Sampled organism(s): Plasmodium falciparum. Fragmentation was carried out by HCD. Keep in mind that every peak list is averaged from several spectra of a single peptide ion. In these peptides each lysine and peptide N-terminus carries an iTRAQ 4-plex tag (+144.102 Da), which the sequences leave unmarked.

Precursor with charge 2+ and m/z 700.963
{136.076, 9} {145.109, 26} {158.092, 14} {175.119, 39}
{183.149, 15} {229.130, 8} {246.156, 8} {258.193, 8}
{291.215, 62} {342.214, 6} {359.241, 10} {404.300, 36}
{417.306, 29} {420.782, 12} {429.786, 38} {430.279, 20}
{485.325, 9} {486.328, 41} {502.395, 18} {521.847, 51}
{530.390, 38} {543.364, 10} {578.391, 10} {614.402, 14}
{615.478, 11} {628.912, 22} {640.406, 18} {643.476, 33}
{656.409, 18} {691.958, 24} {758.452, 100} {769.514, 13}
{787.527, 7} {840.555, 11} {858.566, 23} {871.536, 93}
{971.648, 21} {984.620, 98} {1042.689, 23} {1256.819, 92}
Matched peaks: y8+ = 758.45 | y10+ = 984.62 | y9+ = 871.54 | b8++ = 521.85 | b7++ = 486.33 | y1+ = 175.12 | b6++ = 429.79 | b2+ = 530.39 | b3+ = 643.48 | b1+ = 417.31 | intact tag = 145.11 | prec-H2O++ = 691.96 | b8+ = 1042.69 | b6+ = 858.57 | b7+ = 971.65 | y4+ = 430.28 | a2+ = 502.40 | y6+ = 614.40 | y1-NH3+ = 158.09 | b5-H2O+ = 769.51 | b6-H2O++ = 420.78 | b6-H2O+ = 840.56 | a3+ = 615.48 | y5+ = 543.36 | y3+ = 359.24 | b9++ = 578.39 | y2+ = 246.16 | y2-NH3+ = 229.13 | b5+ = 787.53 | y3-NH3+ = 342.21
Plausible peptides:
1. KLLGSALALAR (confident, 99%)
Modifications: only the fixed ones | Matched intensity: 75% | Order taken from the database: G4-S5